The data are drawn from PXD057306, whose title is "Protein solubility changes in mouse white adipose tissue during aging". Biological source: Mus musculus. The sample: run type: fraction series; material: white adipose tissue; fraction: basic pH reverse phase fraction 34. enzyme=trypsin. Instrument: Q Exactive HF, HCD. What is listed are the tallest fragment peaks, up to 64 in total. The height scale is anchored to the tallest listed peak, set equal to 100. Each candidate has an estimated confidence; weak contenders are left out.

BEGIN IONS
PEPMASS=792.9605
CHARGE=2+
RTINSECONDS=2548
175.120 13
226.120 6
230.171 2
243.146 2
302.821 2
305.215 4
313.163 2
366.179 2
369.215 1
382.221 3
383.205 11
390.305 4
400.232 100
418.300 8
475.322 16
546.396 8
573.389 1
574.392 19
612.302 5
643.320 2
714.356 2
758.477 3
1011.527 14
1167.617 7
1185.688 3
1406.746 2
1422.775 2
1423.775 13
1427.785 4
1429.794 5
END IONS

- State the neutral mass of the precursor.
  Neutral mass: 1583.906 Da; formula: (m/z − 1.00728) × 2.

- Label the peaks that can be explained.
  175.120 [y1 +R] | 400.232 [y3 +PQ] | 643.320 [y6 +AGD] | 714.356 [y7 +A] | 1011.527 [y10 +PSI] | 1167.617 [y12 +GV] | 418.300 [b1 +(+304.21)-L] | 475.322 [b2 +G] | 574.392 [b3 +V] | 758.477 [b5 +PS] | 1185.688 [b10] | 382.221 [y3-H2O] | 383.205 [y3-NH3] | 390.305 [a1] | 546.396 [a3] | 226.120 [int. PQ] | 369.215 [int. PSIA] | 305.215 [tag ion]

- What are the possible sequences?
  (+304.21)-LGVPSIAAGDPQR
Confidence in the match: 99%

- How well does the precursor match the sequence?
  The computed m/z is 792.9551; the error is therefore +6.8 ppm.